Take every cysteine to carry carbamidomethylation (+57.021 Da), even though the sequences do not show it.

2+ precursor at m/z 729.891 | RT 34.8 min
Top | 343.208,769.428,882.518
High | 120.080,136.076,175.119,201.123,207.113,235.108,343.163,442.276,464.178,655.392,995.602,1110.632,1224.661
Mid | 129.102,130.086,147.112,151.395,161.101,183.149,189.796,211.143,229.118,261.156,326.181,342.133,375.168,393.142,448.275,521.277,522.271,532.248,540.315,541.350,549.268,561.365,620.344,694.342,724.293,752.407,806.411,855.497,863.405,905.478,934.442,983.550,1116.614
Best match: AYNDLLNNVVPAR
Reliability: 0.99
Elemental formula: C64H103N19O20; Theoretical neutral mass: 1457.7627 Da; Matched intensity: 68%; Bond coverage: 10 of 12; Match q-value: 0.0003; Residues the ladder does not order: A1-Y2, P11-A12
Annotation: 175.119 is y1 +R | 343.208 is y3 +PA | 442.276 is y4 +V | 541.350 is y5 +V | 655.392 is y6 +N | 769.428 is y7 +N | 882.518 is y8 +L | 995.602 is y9 +L | 1110.632 is y10 +D | 1224.661 is y11 +N | 235.108 is b2 +AY | 464.178 is b4 +ND | 326.181 is y3-NH3 | 752.407 is y7-NH3 | 207.113 is a2 | 201.123 is internal DL-CO | 229.118 is internal DL | 343.163 is internal NDL | 393.142 is internal YND | 136.076 is immonium Y

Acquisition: Proteolysis was carried out with trypsin. The instrument was Q Exactive HF, and the fragmentation method was HCD.